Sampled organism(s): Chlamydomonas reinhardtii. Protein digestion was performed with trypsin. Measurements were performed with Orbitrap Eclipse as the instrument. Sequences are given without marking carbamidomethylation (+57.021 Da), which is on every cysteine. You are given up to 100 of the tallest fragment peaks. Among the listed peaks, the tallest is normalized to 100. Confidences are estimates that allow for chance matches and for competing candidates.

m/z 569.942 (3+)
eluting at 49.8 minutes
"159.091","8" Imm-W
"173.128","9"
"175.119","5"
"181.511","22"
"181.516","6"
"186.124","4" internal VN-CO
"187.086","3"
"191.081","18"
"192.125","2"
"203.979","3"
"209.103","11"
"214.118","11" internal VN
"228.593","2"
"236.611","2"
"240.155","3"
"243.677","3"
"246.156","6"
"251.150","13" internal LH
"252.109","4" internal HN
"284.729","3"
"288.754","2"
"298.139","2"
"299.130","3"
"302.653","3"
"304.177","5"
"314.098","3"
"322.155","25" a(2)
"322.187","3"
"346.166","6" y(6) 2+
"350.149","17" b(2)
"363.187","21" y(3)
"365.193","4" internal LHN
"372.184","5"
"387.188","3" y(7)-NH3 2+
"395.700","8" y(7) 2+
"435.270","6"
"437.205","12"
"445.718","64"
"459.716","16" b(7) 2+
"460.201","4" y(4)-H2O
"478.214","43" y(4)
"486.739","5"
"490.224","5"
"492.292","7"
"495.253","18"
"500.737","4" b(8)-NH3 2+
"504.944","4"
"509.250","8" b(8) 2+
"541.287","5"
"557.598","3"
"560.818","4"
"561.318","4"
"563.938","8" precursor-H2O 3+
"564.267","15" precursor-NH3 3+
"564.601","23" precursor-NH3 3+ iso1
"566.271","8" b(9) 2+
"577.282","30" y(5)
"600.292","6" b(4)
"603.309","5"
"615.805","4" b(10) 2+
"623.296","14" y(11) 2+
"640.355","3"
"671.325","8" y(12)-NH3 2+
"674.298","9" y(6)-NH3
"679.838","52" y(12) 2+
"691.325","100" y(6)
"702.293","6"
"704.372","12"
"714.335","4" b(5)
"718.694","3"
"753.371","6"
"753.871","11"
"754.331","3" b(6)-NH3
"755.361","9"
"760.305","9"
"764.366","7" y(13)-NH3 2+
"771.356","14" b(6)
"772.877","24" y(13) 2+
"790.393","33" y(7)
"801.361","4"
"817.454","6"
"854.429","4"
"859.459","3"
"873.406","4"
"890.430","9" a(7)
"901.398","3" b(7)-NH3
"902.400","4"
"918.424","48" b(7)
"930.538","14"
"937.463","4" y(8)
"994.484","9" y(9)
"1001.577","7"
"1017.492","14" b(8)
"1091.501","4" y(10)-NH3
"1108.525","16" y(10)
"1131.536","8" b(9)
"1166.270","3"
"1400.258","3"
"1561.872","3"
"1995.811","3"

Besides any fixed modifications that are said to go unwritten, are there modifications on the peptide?
The answer is no.

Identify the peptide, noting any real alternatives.
YWLHNGFVNVDSEK
Estimated confidence: near certain

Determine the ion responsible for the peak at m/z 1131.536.
That peak, m/z 1131.536, is b(9): the first 9 residues (YWLHNGFVN), charge 1+.

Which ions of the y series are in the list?
y3, y4, y5, y6, y7, y8, y9, y10, y11, y12 and y13.